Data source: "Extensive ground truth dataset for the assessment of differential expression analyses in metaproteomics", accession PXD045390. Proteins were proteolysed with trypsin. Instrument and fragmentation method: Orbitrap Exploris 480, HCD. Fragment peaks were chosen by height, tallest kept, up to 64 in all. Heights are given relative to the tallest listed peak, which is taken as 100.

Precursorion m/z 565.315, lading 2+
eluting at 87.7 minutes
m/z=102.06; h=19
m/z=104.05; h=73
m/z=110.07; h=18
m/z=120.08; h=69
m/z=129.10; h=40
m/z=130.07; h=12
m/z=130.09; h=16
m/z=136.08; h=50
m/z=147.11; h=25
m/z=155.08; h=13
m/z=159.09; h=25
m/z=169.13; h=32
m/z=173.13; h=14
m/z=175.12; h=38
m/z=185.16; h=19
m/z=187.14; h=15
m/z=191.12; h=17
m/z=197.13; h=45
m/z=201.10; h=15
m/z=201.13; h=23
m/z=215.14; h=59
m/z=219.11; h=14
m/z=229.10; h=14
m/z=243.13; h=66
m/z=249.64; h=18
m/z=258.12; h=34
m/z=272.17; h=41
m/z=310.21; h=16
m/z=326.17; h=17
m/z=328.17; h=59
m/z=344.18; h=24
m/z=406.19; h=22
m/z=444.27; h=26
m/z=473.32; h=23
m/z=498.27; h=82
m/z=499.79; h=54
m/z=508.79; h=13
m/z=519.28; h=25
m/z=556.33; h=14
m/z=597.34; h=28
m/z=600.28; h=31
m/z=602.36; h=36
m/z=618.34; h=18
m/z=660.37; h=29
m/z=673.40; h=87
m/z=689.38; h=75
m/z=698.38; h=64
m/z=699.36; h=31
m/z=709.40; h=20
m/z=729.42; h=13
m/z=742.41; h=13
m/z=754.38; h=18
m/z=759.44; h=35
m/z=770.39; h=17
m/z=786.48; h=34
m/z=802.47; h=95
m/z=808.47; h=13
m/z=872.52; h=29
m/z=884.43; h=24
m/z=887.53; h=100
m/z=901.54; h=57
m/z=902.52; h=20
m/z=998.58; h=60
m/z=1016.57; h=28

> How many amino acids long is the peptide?
Number of residues: 11.

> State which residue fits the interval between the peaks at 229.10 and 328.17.
The observed gap, 99.07, agrees with the residue mass of valine (V), 99.07.

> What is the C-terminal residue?
Residue: lysine (K).

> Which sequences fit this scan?
MPVIAVIGSDK - 99%

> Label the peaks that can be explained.
147.11 [y1+]; 406.19 [y4+]; 519.28 [y5+]; 618.34 [y6+]; 689.38 [y7+]; 802.47 [y8+]; 901.54 [y9+]; 998.58 [y10+]; 499.79 [y10++]; 229.10 [b2+]; 328.17 [b3+]; 129.10 [y1-H2O+]; 130.09 [y1-NH3+]; 201.10 [a2+]; 310.21 [int(PVI)]; 104.05 [imm M]
Probably mixed in: M[Oxidation]PLNQVANITVPEPR/3 at m/z 565.63, with 175.12 [y1+]; 272.17 [y2+]; 498.27 [y4+]; 597.34 [y5+]; 600.28 [b5+]; 698.38 [y6+]; 770.39 [b7+]; 884.43 [b8+]